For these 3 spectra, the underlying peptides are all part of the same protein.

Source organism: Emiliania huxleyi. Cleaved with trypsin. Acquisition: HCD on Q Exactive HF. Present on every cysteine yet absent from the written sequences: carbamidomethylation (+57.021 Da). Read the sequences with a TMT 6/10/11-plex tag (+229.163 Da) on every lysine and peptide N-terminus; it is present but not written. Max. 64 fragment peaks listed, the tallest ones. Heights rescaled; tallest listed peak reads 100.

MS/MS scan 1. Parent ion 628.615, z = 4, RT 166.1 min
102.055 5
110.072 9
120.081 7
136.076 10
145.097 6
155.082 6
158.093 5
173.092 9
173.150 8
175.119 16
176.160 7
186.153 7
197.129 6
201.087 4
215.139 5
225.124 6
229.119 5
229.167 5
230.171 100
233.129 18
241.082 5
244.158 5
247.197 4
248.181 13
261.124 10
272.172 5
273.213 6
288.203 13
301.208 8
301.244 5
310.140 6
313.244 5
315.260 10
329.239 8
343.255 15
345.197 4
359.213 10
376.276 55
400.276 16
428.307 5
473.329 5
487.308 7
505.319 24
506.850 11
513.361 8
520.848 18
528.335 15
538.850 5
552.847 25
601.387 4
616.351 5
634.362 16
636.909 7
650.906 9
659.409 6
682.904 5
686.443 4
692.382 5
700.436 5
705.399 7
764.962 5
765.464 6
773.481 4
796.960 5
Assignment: IGLSM(+15.99)KPYVELTAEEK
Certainty: firm, 99%
Fragment ions:
376.276  y1
505.319  y2
634.362  y3
705.399  y4
343.255  b1
400.276  b2
513.361  b3
552.847  b6++
682.904  b8++
796.960  b10++
487.308  y2-H2O
244.158  y2-H2O++
616.351  y3-H2O
315.260  a1
102.055  imm. E
136.076  imm. Y
230.171  intact tag

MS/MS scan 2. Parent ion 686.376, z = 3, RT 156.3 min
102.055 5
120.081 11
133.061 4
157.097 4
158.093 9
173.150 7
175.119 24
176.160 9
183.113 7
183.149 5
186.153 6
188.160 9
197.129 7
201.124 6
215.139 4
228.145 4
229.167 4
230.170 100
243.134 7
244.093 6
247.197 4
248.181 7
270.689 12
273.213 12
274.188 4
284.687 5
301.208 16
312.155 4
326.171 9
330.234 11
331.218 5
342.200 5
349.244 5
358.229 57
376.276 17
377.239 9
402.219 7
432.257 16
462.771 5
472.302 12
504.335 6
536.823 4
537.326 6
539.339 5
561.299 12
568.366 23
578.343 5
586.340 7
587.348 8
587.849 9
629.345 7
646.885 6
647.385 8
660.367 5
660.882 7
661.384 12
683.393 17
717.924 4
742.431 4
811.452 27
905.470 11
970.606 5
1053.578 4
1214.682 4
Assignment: QPLDQLEVGSTVEGTVR
Certainty: firm, 99%
Fragment ions:
175.119  y1
274.188  y2
432.257  y4
561.299  y5
660.367  y6
905.470  y9
358.229  b1
568.366  b3
683.393  b4
811.452  b5
1053.578  b7
158.093  y1-NH3
330.234  a1
326.171  internal PLD
342.200  internal LEV
102.055  imm. E
230.170  intact tag

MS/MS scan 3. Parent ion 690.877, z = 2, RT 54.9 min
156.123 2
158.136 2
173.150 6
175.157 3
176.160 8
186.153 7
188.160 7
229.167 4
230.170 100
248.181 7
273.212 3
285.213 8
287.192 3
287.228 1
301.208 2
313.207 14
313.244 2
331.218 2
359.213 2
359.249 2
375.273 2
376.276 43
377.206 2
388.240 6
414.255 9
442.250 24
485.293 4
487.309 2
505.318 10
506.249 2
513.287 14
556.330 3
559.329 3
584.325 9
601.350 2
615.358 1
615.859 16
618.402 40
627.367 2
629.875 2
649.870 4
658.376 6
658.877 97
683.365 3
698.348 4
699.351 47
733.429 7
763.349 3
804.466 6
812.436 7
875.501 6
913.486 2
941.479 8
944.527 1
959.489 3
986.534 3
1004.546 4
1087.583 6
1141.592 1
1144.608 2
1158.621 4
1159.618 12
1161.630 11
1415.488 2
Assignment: M(+15.99)EAADLEK
Certainty: firm, 99%
Fragment ions:
376.276  y1
505.318  y2
618.402  y3
733.429  y4
804.466  y5
875.501  y6
1004.546  y7
377.206  b1
506.249  b2
763.349  b5
359.249  y1-NH3
487.309  y2-H2O
986.534  y7-H2O
442.250  b2-CH4SO
513.287  b3-CH4SO
584.325  b4-CH4SO
699.351  b5-CH4SO
812.436  b6-CH4SO
941.479  b7-CH4SO
658.877  precursor-CH4SO++
230.170  intact tag

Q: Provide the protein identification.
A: S1 motif domain-containing protein (EMIHUDRAFT_436544, R1C2D2).

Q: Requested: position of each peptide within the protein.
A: QPLDQLEVGSTVEGTVR (74-90), IGLSMKPYVELTAEEK (242-257), MEAADLEK (282-289).

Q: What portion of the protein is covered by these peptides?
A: Out of 327 residues, 41; that is 13%.